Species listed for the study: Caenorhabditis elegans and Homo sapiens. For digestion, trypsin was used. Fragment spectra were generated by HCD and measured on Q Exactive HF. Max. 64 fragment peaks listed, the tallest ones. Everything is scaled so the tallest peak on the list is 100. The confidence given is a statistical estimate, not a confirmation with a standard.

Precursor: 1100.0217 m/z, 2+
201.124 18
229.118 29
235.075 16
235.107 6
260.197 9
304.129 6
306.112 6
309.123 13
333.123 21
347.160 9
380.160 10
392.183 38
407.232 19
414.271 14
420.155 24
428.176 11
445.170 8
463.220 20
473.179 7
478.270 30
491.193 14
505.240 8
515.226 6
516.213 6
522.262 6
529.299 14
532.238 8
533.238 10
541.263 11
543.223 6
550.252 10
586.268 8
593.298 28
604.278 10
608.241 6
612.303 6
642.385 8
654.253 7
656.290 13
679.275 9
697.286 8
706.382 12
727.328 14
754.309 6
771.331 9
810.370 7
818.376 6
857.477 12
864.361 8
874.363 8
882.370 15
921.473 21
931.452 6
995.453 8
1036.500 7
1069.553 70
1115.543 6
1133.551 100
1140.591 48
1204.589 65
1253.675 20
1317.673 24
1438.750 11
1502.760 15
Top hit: DLYASM[Oxidation]GQIAPDSQIDAM[Oxidation]IK - 0.99
Modifications: oxidation on M6 and oxidation on M18 | Monoisotopic mass: 2198.0235 Da | Error: +2.4 ppm | Matched intensity: 81% | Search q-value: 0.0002 | Observed mass: 2198.029 Da
Identified fragments:
260.197: y2
407.232: y3
478.270: y4
593.298: y5
706.382: y6
921.473: y8
1036.500: y9
1133.551: y10
1204.589: y11
1317.673: y12
1502.760: y14
229.118: b2
392.183: b3
463.220: b4
550.252: b5
697.286: b6
754.309: b7
882.370: b8
995.453: b9
414.271: y4-CH4SO
529.299: y5-CH4SO
642.385: y6-CH4SO
857.477: y8-CH4SO
1069.553: y10-CH4SO
1115.543: y10-H2O
1140.591: y11-CH4SO
1253.675: y12-CH4SO
1438.750: y14-CH4SO
532.238: b5-H2O
679.275: b6-H2O
864.361: b8-H2O
931.452: b9-CH4SO
201.124: a2
235.075: int(SM[Oxidation])
235.107: int(YA)
306.112: int(ASM[Oxidation])
333.123: int(M[Oxidation]GQ)
420.155: int(SM[Oxidation]GQ)
428.176: int(PDSQ)
541.263: int(PDSQI)
656.290: int(PDSQID)